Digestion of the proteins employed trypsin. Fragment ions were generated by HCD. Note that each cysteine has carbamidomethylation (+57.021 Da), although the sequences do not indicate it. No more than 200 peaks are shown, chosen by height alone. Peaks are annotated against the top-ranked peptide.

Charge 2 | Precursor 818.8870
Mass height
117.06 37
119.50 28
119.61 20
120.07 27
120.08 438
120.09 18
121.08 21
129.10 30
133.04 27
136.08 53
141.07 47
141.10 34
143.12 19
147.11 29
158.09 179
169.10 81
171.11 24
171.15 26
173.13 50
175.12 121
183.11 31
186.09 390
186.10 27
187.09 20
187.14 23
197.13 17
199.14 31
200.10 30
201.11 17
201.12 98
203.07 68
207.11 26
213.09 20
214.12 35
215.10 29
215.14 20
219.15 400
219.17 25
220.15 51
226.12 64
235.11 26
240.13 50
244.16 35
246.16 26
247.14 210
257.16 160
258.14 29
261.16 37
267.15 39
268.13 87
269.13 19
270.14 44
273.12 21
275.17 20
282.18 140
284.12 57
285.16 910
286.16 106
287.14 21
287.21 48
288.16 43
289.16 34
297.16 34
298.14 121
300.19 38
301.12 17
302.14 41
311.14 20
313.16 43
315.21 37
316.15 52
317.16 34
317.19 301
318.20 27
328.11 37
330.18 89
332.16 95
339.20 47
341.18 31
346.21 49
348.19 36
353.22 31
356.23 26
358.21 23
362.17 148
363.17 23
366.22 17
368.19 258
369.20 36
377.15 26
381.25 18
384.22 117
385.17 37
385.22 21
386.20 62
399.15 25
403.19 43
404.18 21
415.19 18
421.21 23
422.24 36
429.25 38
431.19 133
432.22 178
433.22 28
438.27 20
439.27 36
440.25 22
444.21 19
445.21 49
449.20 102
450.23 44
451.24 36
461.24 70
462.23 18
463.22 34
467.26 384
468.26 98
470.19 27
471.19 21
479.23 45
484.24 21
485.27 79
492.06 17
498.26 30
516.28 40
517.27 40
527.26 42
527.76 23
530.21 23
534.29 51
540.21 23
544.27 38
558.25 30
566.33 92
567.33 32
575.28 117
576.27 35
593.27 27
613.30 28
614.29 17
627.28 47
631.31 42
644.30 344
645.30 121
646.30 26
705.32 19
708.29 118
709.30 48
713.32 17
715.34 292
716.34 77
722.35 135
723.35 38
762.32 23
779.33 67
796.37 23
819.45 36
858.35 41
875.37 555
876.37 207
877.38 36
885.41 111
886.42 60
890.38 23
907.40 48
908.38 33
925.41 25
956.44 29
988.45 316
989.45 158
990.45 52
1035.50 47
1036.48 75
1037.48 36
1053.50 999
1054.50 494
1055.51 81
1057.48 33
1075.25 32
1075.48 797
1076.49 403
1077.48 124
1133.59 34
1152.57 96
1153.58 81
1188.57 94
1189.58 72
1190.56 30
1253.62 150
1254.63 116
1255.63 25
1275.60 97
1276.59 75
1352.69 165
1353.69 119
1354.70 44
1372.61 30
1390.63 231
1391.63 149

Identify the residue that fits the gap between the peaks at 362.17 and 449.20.
The separation is 87.03, consistent with serine (S) at residue mass 87.03.

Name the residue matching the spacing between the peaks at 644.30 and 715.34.
Spacing 71.04 -> alanine (A), residue mass 71.04.

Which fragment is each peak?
[(120.08, "imm F"), (121.08, "imm F isotope"), (133.04, "imm C(cam)"), (141.10, "int. AP-CO"), (158.09, "y1-NH3"), (169.10, "int. AP"), (173.13, "int. SL-CO"), (175.12, "y1"), (183.11, "int. SL-H2O"), (201.12, "int. SL"), (203.07, "int. DS"), (213.09, "int. PD"), (215.10, "int. VD"), (219.15, "a2"), (220.15, "a2 isotope"), (246.16, "y2"), (247.14, "b2"), (270.14, "int. SLS-H2O"), (284.12, "int. APD"), (288.16, "int. SLS"), (298.14, "int. DSL-H2O"), (302.14, "int. VDS"), (316.15, "int. DSL"), (317.19, "y3"), (318.20, "y3 isotope"), (328.11, "int. PDD"), (362.17, "b3"), (399.15, "int. APDD"), (403.19, "int. DSLS"), (415.19, "y4-NH3"), (421.21, "a4"), (431.19, "b4-H2O"), (432.22, "y4"), (449.20, "b4"), (470.19, "int. PDDAA"), (544.27, "b5-H2O"), (627.28, "y6-NH3"), (631.31, "b6-H2O"), (644.30, "y6"), (645.30, "y6 isotope"), (646.30, "y6 2nd isotope"), (715.34, "y7"), (716.34, "y7 isotope"), (858.35, "y8-NH3"), (875.37, "y8"), (876.37, "y8 isotope"), (877.38, "y8 2nd isotope"), (988.45, "y9"), (989.45, "y9 isotope"), (990.45, "y9 2nd isotope"), (1057.48, "y10-H2O"), (1075.48, "y10"), (1076.49, "y10 isotope"), (1077.48, "y10 2nd isotope"), (1188.57, "y11"), (1189.58, "y11 isotope"), (1275.60, "y12"), (1372.61, "y13-H2O"), (1390.63, "y13"), (1391.63, "y13 isotope")]

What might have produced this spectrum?
FVDSLSLCAPDDAAR - 0.99
Looks chimeric with: NAVVTVPAYFNDAQK (2+), giving y1 147.11, b2 186.09, y2 275.17, b3 285.16, y3 346.21, b4 384.22, y4 461.24, b5 485.27, y5 575.28, y6 722.35, y7 885.41, y8 956.44, y9 1053.50, y10 1152.57, y11 1253.62, y12 1352.69